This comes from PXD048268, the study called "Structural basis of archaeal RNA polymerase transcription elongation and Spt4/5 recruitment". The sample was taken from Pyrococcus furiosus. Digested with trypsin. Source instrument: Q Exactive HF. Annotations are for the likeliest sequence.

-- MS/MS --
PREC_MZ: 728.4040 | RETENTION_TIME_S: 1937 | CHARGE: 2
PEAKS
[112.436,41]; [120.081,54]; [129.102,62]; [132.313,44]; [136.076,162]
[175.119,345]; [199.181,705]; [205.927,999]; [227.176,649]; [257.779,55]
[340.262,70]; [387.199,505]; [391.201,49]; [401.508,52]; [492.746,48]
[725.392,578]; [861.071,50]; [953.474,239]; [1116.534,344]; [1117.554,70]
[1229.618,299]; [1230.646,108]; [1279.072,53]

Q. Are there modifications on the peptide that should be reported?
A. No modification to report.

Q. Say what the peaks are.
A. 199.181: a2, 227.176: b2, 725.392: y6, 387.199: y3, 175.119: y1, 1116.534: y9, 1229.618: y10, 953.474: y8, 136.076: imm(Y), 340.262: b3

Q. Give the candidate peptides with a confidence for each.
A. IIIYNNPQIPDR
ID confidence: 99%

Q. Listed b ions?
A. b2 and b3.